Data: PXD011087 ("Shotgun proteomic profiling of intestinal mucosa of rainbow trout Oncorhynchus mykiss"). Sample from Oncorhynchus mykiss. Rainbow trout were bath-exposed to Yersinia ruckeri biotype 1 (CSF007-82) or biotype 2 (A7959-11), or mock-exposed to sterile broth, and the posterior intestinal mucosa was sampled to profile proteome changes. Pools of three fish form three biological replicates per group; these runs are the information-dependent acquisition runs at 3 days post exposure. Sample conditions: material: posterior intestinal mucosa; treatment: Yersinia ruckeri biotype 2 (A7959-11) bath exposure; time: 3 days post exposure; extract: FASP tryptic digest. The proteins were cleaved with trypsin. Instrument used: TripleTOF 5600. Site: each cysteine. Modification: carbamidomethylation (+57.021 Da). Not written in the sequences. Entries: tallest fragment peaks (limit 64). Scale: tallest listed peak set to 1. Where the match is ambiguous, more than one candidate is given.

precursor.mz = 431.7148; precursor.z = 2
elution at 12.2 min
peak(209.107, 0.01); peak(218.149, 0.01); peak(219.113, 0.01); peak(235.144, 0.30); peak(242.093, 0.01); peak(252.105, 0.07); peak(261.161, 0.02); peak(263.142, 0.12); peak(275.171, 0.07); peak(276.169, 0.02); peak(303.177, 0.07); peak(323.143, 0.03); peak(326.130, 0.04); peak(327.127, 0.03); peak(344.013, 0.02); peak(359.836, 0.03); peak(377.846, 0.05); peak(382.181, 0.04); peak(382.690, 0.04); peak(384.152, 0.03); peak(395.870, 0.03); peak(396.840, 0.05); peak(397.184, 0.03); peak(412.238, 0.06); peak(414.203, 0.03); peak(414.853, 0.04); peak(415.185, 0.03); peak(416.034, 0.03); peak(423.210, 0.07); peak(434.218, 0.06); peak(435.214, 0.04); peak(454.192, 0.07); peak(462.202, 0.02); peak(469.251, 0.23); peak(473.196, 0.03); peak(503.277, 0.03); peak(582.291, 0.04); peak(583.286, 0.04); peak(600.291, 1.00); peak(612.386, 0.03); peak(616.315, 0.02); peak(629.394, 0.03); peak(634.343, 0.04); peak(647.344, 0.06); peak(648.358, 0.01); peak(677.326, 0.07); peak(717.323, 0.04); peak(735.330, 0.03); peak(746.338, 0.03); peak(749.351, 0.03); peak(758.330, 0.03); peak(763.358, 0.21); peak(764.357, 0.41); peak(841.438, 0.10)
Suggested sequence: VYMGHGAK (confidence 99%)
Molecular formula: C38H59N11O10S | Theoretical neutral mass: 861.4167 Da | Bonds covered: 5 of 7 | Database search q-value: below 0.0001 | Protein match: Cytosolic non-specific dipeptidase (LOC110496332, A0A8C7VUS7) | Species: Oncorhynchus mykiss | Observed mass: 861.415 Da | Order not shown by the fragments: G4-H5, A7-K8
Ions assigned: 218.149 -> y2 | 235.144 -> a2 | 263.142 -> b2 | 275.171 -> y3 | 323.143 -> b6^2 | 326.130 -> int(MGH) | 382.181 -> y7^2 | 469.251 -> y5 | 600.291 -> y6 | 746.338 -> y7-17 | 763.358 -> y7